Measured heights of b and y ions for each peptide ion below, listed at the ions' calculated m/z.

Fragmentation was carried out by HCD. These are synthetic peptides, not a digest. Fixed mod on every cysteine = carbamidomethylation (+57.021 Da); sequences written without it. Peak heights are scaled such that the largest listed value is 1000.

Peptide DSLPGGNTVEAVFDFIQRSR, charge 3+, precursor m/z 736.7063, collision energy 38
  mz=175.1190; I=149; ion=y1
  mz=203.0663; I=211; ion=b2
  mz=262.1510; I=79; ion=y2
  mz=403.7352; I=370; ion=y6++
  mz=418.2521; I=24; ion=y3
  mz=534.7829; I=44; ion=y8++
  mz=546.3107; I=30; ion=y4
  mz=584.3171; I=46; ion=y9++
  mz=619.8356; I=227; ion=y10++
  mz=659.3947; I=25; ion=y5
  mz=684.3569; I=265; ion=y11++
  mz=733.8912; I=222; ion=y12++
  mz=784.4150; I=168; ion=y13++
  mz=806.4631; I=398; ion=y6
  mz=841.4365; I=81; ion=y14++
  mz=869.9472; I=218; ion=y15++
  mz=898.4579; I=811; ion=y16++
  mz=921.4901; I=48; ion=y7
  mz=946.9843; I=1000; ion=y17++
  mz=1068.5585; I=59; ion=y8
  mz=1167.6270; I=29; ion=y9
  mz=1238.6641; I=41; ion=y10
  mz=1367.7067; I=31; ion=y11

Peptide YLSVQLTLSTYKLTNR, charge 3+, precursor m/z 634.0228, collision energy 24
  mz=175.1190; I=6; ion=y1
  mz=277.1547; I=212; ion=b2
  mz=289.1619; I=2; ion=y2
  mz=364.1867; I=44; ion=b3
  mz=390.2096; I=8; ion=y3
  mz=448.2534; I=5; ion=y7++
  mz=463.2551; I=7; ion=b4
  mz=491.7694; I=13; ion=y8++
  mz=503.2936; I=14; ion=y4
  mz=548.3115; I=13; ion=y9++
  mz=591.3137; I=11; ion=b5
  mz=598.8353; I=61; ion=y10++
  mz=631.3886; I=10; ion=y5
  mz=655.3774; I=110; ion=y11++
  mz=704.3978; I=7; ion=b6
  mz=719.4066; I=225; ion=y12++
  mz=768.9409; I=114; ion=y13++
  mz=794.4519; I=11; ion=y6
  mz=812.4568; I=1000; ion=y14++
  mz=868.9989; I=76; ion=y15++
  mz=895.4996; I=10; ion=y7
  mz=982.5316; I=18; ion=y8
  mz=1095.6157; I=9; ion=y9
  mz=1196.6633; I=9; ion=y10
  mz=1309.7474; I=5; ion=y11

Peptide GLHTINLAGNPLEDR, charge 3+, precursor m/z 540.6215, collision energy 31
  mz=171.1128; I=12; ion=b2
  mz=175.1190; I=131; ion=y1
  mz=290.1459; I=102; ion=y2
  mz=308.1717; I=62; ion=b3
  mz=315.1663; I=813; ion=y5++
  mz=318.6768; I=33; ion=b6++
  mz=372.1878; I=49; ion=y6++
  mz=375.2189; I=143; ion=b7++
  mz=409.2194; I=73; ion=b4
  mz=410.7374; I=52; ion=b8++
  mz=419.1885; I=203; ion=y3
  mz=436.2170; I=9; ion=y8++
  mz=439.2481; I=17; ion=b9++
  mz=496.2696; I=21; ion=b10++
  mz=522.3035; I=60; ion=b5
  mz=532.2725; I=232; ion=y4
  mz=606.3226; I=5; ion=y11++
  mz=629.3253; I=1000; ion=y5
  mz=636.3464; I=299; ion=b6
  mz=725.3759; I=6; ion=y13++
  mz=743.3682; I=89; ion=y6
  mz=749.4304; I=303; ion=b7
  mz=800.3897; I=475; ion=y7
  mz=820.4676; I=89; ion=b8
  mz=871.4268; I=84; ion=y8
  mz=877.4890; I=135; ion=b9
  mz=991.5320; I=61; ion=b10

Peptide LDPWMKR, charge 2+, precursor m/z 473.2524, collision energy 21
  mz=175.1190; I=8; ion=y1
  mz=229.1183; I=76; ion=b2
  mz=303.2139; I=4; ion=y2
  mz=310.6705; I=2; ion=y4++
  mz=326.1711; I=2; ion=b3
  mz=359.1969; I=1000; ion=y5++
  mz=416.7104; I=68; ion=y6++
  mz=434.2544; I=16; ion=y3
  mz=512.2504; I=2; ion=b4
  mz=620.3337; I=16; ion=y4
  mz=643.2908; I=3; ion=b5
  mz=717.3865; I=138; ion=y5
  mz=832.4134; I=11; ion=y6